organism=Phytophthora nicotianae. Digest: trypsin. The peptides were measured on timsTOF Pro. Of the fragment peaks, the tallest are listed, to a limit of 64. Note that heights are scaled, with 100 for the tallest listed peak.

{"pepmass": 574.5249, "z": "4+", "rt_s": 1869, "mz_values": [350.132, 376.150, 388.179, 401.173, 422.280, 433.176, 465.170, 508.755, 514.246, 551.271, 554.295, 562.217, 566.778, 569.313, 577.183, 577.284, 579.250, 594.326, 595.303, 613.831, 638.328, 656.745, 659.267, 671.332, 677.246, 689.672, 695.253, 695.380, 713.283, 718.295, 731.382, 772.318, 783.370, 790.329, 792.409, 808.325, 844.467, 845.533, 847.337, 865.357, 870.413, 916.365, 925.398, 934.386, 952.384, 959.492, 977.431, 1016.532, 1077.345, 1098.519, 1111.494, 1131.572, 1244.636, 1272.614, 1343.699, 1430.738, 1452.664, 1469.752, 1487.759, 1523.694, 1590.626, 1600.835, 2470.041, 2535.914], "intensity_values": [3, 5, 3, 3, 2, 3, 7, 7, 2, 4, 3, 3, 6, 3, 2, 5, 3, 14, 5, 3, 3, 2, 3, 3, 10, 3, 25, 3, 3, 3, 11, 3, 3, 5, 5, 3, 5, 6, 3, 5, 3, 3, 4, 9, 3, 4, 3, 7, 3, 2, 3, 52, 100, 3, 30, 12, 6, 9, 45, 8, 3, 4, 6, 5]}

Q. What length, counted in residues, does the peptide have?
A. 21 residues in total.

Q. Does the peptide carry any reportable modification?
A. None.

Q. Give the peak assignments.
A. 376.150 is b_3-18; 422.280 is y_3; 433.176 is b_4-18; 508.755 is y_9^2+; 562.217 is b_5-18; 594.326 is y_5; 677.246 is b_6-18; 695.253 is b_6; 731.382 is y_6; 790.329 is b_7-18; 792.409 is y_15-17^2+; 808.325 is b_7; 844.467 is y_7; 847.337 is b_8-18; 865.357 is b_8; 934.386 is b_9-18; 952.384 is b_9; 959.492 is y_8; 1016.532 is y_9; 1244.636 is y_11; 1343.699 is y_12; 1430.738 is y_13; 1469.752 is y_14-18; 1487.759 is y_14; 1600.835 is y_15

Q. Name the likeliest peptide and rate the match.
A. ETYGEDLGSVLDGDLHGDFKK (secure, 99%)

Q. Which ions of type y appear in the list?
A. y3, y5, y6, y7, y8, y9, y11, y12, y13, y14 and y15.

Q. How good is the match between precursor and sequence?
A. Calculation gives m/z 574.5248, hence an error of +0.1 ppm.

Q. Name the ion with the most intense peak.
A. The m/z 1244.636 peak is y_11, meaning the last 11 residues (LDGDLHGDFKK), charge 1+.